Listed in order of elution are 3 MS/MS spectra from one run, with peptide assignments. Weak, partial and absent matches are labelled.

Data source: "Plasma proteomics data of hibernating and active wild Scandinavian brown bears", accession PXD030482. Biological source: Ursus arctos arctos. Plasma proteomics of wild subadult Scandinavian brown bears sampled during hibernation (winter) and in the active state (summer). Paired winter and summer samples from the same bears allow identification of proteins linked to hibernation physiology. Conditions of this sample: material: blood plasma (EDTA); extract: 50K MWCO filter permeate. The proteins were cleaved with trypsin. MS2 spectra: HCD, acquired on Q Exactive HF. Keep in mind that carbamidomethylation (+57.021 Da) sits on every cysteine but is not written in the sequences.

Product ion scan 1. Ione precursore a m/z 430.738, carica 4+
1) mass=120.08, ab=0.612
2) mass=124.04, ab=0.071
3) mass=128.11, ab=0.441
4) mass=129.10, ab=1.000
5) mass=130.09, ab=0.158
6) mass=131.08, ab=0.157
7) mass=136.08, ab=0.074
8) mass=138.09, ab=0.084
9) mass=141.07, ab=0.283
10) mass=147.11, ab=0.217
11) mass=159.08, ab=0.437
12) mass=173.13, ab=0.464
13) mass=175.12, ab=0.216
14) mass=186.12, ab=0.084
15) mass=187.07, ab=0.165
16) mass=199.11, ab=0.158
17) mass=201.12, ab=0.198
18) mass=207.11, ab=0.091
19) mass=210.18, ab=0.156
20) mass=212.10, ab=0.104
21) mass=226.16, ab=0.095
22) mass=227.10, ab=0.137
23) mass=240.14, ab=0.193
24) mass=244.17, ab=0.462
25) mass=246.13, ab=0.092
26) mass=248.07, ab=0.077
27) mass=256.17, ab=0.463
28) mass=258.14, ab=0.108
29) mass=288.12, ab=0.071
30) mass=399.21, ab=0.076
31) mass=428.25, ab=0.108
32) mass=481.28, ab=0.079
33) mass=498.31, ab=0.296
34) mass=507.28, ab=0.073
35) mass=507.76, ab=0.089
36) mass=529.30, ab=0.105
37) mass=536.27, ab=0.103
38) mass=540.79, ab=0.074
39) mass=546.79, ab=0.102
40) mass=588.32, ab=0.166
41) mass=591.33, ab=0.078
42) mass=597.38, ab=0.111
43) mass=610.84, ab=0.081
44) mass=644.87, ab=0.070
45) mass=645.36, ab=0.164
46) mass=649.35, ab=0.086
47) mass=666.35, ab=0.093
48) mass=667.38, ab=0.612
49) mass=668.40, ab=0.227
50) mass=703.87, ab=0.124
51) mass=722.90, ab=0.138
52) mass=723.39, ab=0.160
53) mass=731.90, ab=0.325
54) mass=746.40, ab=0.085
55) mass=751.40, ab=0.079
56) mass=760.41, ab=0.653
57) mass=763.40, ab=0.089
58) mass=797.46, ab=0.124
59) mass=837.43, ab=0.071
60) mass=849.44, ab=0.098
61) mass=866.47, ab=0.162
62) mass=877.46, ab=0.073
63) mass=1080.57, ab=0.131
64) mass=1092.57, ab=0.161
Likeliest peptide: unassigned

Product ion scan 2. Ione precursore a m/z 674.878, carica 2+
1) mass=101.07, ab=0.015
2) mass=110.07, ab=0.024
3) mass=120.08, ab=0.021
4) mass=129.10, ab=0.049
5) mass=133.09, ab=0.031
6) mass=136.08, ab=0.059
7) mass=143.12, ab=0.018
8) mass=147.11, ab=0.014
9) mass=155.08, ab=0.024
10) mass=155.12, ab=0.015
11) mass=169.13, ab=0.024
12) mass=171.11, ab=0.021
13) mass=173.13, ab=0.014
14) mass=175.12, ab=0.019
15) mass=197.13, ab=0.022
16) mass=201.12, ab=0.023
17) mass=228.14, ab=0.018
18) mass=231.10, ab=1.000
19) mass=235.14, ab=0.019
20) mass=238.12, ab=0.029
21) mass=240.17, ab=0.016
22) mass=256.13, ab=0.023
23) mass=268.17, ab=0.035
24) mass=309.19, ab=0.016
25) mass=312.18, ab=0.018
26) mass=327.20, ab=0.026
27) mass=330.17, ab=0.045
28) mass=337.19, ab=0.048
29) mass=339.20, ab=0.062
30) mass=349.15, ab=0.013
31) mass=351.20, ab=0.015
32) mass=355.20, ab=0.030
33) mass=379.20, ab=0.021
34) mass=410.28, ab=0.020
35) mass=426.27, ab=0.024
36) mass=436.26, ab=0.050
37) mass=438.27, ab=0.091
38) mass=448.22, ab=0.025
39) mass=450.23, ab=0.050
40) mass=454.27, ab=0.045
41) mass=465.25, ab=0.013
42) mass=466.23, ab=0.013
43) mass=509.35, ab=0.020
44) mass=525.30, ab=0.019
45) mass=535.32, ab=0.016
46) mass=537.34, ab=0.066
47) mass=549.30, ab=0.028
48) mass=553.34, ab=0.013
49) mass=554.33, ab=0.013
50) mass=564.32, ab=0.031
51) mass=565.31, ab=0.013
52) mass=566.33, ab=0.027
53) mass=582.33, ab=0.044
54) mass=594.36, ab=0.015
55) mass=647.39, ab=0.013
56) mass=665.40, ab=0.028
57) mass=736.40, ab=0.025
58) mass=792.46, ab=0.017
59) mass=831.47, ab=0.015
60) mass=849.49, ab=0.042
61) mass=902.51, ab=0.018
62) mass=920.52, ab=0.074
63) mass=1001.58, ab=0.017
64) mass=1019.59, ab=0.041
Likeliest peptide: unidentified

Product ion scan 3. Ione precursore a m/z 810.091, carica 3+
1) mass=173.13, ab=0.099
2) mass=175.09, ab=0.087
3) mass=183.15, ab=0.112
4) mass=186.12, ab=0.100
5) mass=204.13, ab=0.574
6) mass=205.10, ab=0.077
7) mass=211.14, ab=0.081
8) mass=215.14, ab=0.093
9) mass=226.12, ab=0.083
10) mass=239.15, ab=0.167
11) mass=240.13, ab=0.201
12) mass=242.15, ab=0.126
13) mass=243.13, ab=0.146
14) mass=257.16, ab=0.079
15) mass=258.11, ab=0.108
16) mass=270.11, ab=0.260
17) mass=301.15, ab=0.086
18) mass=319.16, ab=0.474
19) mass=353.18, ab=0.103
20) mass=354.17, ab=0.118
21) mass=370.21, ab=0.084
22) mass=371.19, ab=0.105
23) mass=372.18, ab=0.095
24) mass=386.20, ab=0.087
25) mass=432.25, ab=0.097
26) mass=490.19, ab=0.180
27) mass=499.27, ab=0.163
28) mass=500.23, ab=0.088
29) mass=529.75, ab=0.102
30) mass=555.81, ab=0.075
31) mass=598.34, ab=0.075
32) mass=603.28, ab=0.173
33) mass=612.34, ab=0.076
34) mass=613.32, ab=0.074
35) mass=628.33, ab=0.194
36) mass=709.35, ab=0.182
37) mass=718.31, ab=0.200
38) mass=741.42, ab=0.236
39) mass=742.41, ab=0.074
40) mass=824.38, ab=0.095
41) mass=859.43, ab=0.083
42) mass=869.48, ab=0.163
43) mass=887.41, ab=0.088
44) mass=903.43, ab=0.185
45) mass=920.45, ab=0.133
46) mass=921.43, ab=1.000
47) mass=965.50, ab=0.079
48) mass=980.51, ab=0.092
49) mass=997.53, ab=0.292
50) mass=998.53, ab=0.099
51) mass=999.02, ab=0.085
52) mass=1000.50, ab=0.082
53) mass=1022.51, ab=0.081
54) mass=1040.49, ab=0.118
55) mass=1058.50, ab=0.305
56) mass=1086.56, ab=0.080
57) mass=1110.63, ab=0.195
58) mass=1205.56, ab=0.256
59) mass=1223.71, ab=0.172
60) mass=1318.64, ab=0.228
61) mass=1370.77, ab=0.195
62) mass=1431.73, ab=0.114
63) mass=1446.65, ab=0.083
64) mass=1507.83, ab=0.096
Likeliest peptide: not identified